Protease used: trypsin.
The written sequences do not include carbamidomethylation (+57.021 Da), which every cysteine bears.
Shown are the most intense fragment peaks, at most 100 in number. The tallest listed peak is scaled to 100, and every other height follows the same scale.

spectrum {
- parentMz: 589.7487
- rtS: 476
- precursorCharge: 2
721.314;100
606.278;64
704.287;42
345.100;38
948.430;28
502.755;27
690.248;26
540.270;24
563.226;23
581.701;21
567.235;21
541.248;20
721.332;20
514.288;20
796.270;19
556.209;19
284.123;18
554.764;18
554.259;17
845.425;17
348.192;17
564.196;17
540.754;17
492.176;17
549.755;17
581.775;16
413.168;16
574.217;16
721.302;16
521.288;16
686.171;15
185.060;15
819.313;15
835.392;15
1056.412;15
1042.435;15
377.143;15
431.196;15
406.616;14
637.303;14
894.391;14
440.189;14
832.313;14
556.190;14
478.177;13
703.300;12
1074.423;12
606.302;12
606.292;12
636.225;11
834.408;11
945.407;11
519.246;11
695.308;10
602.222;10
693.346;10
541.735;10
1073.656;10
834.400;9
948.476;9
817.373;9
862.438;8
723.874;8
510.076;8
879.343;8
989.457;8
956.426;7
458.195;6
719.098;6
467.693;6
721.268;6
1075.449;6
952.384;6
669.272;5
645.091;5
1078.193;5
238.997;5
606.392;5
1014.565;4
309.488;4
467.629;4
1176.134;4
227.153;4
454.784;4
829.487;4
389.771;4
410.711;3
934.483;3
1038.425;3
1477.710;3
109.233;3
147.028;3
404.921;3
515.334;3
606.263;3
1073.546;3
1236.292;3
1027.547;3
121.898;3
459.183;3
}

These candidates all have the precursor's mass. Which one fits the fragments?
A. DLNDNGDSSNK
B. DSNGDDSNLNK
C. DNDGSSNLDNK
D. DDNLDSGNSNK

The answer is DDNLDSGNSNK, option D.

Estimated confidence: 99%
Peak labels:
y7: 721.31
y6: 606.28
y7-17: 704.29
b3: 345.10
y9: 948.43
y3: 348.19
b5-17: 556.19
y7-18: 703.30
y5: 519.25
y8: 834.40
y8-17: 817.37
b4: 458.20